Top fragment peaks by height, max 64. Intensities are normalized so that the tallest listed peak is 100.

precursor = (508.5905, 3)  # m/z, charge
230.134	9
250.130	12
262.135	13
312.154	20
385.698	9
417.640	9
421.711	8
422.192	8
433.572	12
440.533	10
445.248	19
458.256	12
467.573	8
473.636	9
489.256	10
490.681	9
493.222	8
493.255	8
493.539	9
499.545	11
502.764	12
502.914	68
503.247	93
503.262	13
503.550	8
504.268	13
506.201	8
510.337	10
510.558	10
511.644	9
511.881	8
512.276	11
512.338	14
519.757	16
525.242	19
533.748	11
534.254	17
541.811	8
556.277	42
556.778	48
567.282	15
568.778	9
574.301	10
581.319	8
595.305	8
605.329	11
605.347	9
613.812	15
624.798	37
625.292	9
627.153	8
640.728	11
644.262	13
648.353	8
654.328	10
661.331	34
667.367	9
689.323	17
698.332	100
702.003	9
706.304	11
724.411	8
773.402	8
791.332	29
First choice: KFDEGRADFPVDK
Match probability: 0.99
Modified residues: none
Calculated monoisotopic mass: 1522.7416 Da
Share of listed intensity explained: 42%
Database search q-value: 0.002
Precursor neutral mass: 1522.750 Da
Ions assigned: y2 (262.135), internal-PVD (312.154), y4 (458.256), y9^2+ (502.764), prec-NH3^3+ (502.914), prec-NH3^3+ 13C (503.247), y9^2+ 13C (503.262), b9-NH3^2+ (525.242), b9^2+ (533.748), y10^2+ (567.282), y5 (605.329), y11^2+ (624.798), b12^2+ (689.323), y12^2+ (698.332)

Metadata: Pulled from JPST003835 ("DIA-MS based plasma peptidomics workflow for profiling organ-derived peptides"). organism=Mus musculus. Sample conditions: material: pancreas; extract: endogenous peptide extract. The peptides were not produced by a protease digestion step. Acquisition instrument: timsTOF HT.